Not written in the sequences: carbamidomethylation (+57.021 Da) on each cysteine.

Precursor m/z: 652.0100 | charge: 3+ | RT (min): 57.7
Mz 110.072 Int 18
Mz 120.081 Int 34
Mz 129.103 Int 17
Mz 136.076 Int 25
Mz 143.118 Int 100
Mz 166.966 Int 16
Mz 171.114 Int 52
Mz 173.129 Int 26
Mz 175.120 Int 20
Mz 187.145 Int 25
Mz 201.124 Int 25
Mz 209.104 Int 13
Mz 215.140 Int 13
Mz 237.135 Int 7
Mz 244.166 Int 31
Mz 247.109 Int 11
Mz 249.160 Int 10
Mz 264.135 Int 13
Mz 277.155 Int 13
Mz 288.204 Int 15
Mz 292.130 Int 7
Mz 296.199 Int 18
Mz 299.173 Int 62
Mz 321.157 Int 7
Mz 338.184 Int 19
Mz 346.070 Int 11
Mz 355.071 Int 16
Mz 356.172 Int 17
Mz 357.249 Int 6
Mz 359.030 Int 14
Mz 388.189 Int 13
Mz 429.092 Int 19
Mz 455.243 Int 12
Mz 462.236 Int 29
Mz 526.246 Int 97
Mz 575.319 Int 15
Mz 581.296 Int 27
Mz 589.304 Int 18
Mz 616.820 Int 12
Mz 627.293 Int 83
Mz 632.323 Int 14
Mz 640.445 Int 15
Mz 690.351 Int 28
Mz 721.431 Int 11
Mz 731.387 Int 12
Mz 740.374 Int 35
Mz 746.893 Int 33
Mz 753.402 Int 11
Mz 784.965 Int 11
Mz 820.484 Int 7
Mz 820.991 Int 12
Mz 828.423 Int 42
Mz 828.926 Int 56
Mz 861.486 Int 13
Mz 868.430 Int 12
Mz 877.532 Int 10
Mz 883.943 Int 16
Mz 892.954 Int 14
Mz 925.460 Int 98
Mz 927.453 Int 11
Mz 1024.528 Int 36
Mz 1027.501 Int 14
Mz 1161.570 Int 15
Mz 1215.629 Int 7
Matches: {"GLQYIFAHVGQLTGMYR": "99%"}
Calculated monoisotopic mass: 1952.9931 Da | Cleavages seen: 14 of 16 | Protein match: Pre-mRNA-processing-splicing factor 8 (PRPF8, Q6P2Q9) | Organism: Homo sapiens | Neutral mass: 1953.008 Da
Annotated peaks:
imm(H)	110.07
imm(F)	120.08
imm(Y)	136.08
a2	143.12
b2	171.11
y1	175.12
internal LT-CO	187.15
internal AH	209.10
internal LT	215.14
internal HV	237.14
internal YI-CO	249.16
internal QY-CO	264.14
internal YI	277.16
internal QY	292.13
b3	299.17
y2-NH3	321.16
y2	338.18
internal FAH	356.17
internal FAHV	455.24
b4	462.24
y4	526.25
b5	575.32
y10++	581.30
y11++	616.82
y5	627.29
y12++	690.35
y6	740.37
y13++	746.89
y14++	828.42
y14++ M+1	828.93
y7	868.43
y15-NH3++	883.94
y8	925.46
y9	1024.53

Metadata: Organism of origin: Homo sapiens. Peptides were fragmented with HCD.